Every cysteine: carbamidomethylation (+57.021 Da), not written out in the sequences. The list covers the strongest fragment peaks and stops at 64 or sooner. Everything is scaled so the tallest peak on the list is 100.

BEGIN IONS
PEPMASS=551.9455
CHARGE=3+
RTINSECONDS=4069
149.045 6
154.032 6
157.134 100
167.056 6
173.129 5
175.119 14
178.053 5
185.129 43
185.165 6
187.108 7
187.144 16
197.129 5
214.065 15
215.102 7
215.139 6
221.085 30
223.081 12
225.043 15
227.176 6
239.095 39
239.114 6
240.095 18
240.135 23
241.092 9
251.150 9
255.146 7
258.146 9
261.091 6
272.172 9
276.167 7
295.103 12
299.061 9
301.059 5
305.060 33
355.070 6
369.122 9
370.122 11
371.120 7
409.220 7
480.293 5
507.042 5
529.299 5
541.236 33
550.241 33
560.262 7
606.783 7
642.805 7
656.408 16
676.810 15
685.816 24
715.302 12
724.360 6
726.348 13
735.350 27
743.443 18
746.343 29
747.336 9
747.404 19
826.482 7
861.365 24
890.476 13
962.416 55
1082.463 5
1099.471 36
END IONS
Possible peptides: {"ALVSALHTDWCQPR": "99%"}
PTMs: only the fixed ones
Formula: C72H112N22O21S
Mass error: +3.2 ppm
Explained intensity: 56%
Bond coverage: 10 of 13
Protein: Afamin (Afm, O89020)
Neutral mass: 1652.815 Da
Assignments: a(2) 157.134, y(1) 175.119, b(2) 185.129, int. VS 187.108, int. HT 239.114, int. VSA-H2O 240.135, int. LH 251.150, y(2)-NH3 255.146, int. VSA 258.146, y(2) 272.172, int. SALH 409.220, y(8)-H2O^2 541.236, y(8)^2 550.241, y(4) 560.262, y(9)^2 606.783, y(11)-H2O^2 676.810, y(11)^2 685.816, y(12)-H2O^2 726.348, y(12)^2 735.350, y(5) 746.343, y(6) 861.365, b(9)-H2O 890.476, y(7) 962.416, y(8) 1099.471

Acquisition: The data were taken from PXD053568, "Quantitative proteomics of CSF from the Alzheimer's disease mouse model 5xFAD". This sample is of Mus musculus origin. The study tests how amyloid pathology in the 5xFAD Alzheimer's disease mouse model changes the cerebrospinal fluid proteome, using an improved CSF collection method. CSF from 7-month-old 5xFAD mice and wild-type littermates (n = 5 each) was analysed by label-free LC-MS/MS with both data-dependent and data-independent acquisition. The digestion used trypsin. Precursors were fragmented using HCD; instrument: Q Exactive HF.